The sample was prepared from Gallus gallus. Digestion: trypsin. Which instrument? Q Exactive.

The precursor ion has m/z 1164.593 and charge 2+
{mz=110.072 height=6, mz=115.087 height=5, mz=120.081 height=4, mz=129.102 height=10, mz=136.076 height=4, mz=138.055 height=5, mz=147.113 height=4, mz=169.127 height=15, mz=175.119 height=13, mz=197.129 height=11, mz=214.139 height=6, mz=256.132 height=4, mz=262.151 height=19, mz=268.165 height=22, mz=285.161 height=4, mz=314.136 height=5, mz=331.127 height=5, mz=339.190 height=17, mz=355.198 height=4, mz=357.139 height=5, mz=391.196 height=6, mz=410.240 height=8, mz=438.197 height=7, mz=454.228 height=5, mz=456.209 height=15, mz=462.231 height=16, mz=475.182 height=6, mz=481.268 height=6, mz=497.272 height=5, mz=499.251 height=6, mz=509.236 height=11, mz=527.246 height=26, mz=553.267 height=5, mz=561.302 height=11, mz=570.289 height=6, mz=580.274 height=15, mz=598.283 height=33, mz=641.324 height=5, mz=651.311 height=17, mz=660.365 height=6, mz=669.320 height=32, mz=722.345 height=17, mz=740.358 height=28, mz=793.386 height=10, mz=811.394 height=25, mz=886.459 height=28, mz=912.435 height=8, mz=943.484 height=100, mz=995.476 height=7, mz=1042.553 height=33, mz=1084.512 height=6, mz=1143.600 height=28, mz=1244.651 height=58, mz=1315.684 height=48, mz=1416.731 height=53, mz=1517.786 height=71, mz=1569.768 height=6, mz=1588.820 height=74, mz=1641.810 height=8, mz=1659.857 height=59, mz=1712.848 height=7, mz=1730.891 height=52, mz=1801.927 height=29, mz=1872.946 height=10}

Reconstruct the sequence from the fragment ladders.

Precursor: m/z 1164.593; charge: 2+; neutral mass: 2327.171 Da.

From a start of water plus a proton (19.018), the y ions read from the C-terminal end:
y1 175.119: +156.101 = R
y2 262.151: +87.032 = S
y3 391.196: +129.045 = E
y4 462.231: +71.035 = A
y5 561.302: +99.071 = V
y6 660.365: +99.063 = V
y8 886.459: +226.094 = perhaps E + P (order unknown)
y9 943.484: +57.025 = G
y10 1042.553: +99.069 = V
y11 1143.600: +101.047 = T
y12 1244.651: +101.051 = T
y13 1315.684: +71.033 = A
y14 1416.731: +101.047 = T
y15 1517.786: +101.055 = T
y16 1588.820: +71.034 = A
y17 1659.857: +71.037 = A
y18 1730.891: +71.034 = A
y19 1801.927: +71.036 = A
Last y ion to MH+: 526.25 = an unassigned stretch

The b ions, taken from the N-terminus, build up from a proton (1.007):
b(n) 357.139: +356.132 = an unassigned stretch
b(n) 456.209: +99.070 = V
b(n) 527.246: +71.037 = A
b(n) 598.283: +71.037 = A
b(n) 669.320: +71.037 = A
b(n) 740.358: +71.038 = A
b(n) 811.394: +71.036 = A
b(n) 912.435: +101.041 = T

Putting the steps together: (356.132 Da)VAAAAATTATTVG(226.094 Da)VVAESR. This is not a full sequence.

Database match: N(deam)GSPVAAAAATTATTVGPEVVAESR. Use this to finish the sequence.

N(deam)GSP accounts for the 356.132 gap (calc. 356.133).
PE accounts for the 226.094 gap (calc. 226.095).
Its calculated mass is 2327.160 Da, and the precursor gives 2327.171.

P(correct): 0.99
Ion assignments: y1 (175.119), int(PV) (197.129), y2 (262.151), int(PVA) (268.165), int(SPVA) (355.198), b4 (357.139), y3 (391.196), int(PVAAA) (410.240), b5-H2O (438.197), b5 (456.209), y4 (462.231), a6 (499.251), b6-H2O (509.236), b6 (527.246), y5 (561.302), a7 (570.289), b7-H2O (580.274), b7 (598.283), a8 (641.324), b8-H2O (651.311), y6 (660.365), b8 (669.320), b9-H2O (722.345), b9 (740.358), b10-H2O (793.386), b10 (811.394), y8 (886.459), b11 (912.435), y9 (943.484), b12-H2O (995.476), y10 (1042.553), y11 (1143.600), y12 (1244.651), y13 (1315.684), y14 (1416.731), y15 (1517.786), y16 (1588.820), y17 (1659.857), y18 (1730.891), y19 (1801.927)